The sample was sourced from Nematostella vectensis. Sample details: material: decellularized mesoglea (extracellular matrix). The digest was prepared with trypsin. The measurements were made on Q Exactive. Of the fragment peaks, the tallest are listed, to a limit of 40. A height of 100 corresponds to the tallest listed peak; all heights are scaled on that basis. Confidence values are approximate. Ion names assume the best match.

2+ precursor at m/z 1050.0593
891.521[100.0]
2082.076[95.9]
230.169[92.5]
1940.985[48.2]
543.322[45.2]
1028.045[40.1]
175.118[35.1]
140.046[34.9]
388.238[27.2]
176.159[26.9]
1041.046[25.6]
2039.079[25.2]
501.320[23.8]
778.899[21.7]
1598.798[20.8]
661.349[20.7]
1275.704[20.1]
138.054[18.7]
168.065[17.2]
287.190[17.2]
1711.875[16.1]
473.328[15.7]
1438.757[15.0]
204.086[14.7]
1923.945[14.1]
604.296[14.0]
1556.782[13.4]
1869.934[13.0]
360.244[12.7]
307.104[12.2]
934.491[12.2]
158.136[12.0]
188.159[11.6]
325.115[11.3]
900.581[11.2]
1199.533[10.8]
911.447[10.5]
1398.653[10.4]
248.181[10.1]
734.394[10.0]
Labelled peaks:
* 175.118 = y1 +R
* 543.322 = y5
* 900.581 = y6 +K(+229.16)
* 1275.704 = y9 +SC(+57.02)Q
* 1438.757 = y10 +Y
* 1598.798 = y11 +C(+57.02)
* 1711.875 = y12 +L
* 287.190 = b1 +(+229.16)-G
* 388.238 = b2 +T
* 501.320 = b3 +L
* 661.349 = b4 +C(+57.02)
* 911.447 = b6 +YS
* 1199.533 = b8 +C(+57.02)Q
* 1556.782 = b9 +K(+229.16)
* 778.899 = b9 2+
* 934.491 = b12 2+ +PIT
* 360.244 = a2
* 473.328 = a3
* 1041.046 = prec-H2O 2+
* 230.169 = tag ion
Peptide call: (+229.16)-GTLC(+57.02)YSC(+57.02)QK(+229.16)PITGR
Assignment confidence: confident, 99%
Modifications: a TMT 6/10/11-plex tag on the N-terminus, carbamidomethylation on C4, carbamidomethylation on C7 and a TMT 6/10/11-plex tag on K9; Formula: C84[13C]8H153N23[15N]2O26S2; Calculated mass: 2098.1069 Da; Mass error: -1.4 ppm; Cleavages seen: 10 of 13; Species: Nematostella vectensis; Neutral mass: 2098.104 Da; Stretches of unproven order: C7-Q8, P10-T12